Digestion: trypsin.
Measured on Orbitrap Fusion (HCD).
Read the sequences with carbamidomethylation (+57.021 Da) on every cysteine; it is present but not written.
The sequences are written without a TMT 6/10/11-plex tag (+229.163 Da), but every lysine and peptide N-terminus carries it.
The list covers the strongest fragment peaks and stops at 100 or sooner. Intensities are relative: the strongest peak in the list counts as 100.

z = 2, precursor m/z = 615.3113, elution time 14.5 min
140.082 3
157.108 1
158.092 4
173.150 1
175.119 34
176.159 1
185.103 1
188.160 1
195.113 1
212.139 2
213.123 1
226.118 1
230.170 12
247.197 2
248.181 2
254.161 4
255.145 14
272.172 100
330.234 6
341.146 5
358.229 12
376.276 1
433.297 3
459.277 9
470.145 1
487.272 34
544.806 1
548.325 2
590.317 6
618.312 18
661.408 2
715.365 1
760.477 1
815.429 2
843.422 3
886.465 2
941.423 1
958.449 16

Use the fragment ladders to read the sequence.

Neutral mass 1228.608 Da (precursor m/z 615.3113, 2+).

b series, read from the N-terminus, starting from a proton (1.007):
b1 358.229: +357.222 = Q with the terminal +229.16
b2 487.272: +129.043 = E
b3 618.312: +131.040 = M
b4 715.365: +97.053 = P
b5 843.422: +128.057 = Q
b6 958.449: +115.027 = D
Taking water and the last b ion from MH+ leaves 253.16 = a gap (could be P + R, in either order)

These singly charged ions give only part of the sequence: QEMPQD(253.16 Da).

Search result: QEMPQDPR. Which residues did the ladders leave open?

PR accounts for the 253.16 gap (calc. 253.154).
Total: 1228.607 Da calculated, 1228.608 Da from the precursor.

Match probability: 99%
Fragment annotation:
157.108 y1-H2O
158.092 y1-NH3
175.119 y1
226.118 internal PQ
230.170 whole tag
254.161 y2-H2O
255.145 y2-NH3
272.172 y2
330.234 a1
341.146 internal PQD
358.229 b1
459.277 a2
487.272 b2
590.317 a3
618.312 b3
715.365 b4
815.429 a5
843.422 b5
941.423 b6-NH3
958.449 b6